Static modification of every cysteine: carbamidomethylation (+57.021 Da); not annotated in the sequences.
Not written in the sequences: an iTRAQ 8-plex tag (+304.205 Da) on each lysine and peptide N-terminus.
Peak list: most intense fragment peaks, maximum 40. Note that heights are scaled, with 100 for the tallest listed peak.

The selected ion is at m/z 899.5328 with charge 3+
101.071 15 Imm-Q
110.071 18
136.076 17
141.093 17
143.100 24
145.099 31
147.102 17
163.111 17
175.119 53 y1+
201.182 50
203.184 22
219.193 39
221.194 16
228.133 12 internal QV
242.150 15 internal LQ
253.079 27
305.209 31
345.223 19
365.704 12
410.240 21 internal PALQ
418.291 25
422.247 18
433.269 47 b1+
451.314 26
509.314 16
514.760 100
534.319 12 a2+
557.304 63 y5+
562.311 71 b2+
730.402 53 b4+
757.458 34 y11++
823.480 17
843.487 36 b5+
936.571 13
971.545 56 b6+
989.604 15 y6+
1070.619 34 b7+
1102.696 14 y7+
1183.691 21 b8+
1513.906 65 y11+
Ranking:
1. QEPALQVLPSNILKPLGDR 0.99
Modified residues: only the fixed ones | Calculated monoisotopic mass: 2695.5846 Da | Precursor mass error: -3.0 ppm | Cleavages seen: 11 of 18 | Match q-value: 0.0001 | Source protein: Fasciclin-2 (C7M84_001105, A0A3R7QIP8) | Position in protein: 17-35 | Cleavage: one end was not made by the enzyme

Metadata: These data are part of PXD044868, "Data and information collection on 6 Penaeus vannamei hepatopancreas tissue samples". The analysed material came from Penaeus vannamei. Recorded for this sample: material: hepatopancreas; treatment: white spot syndrome virus infection; time: 12 h post infection. The proteins had been digested by trypsin. MS instrument: Q Exactive HF.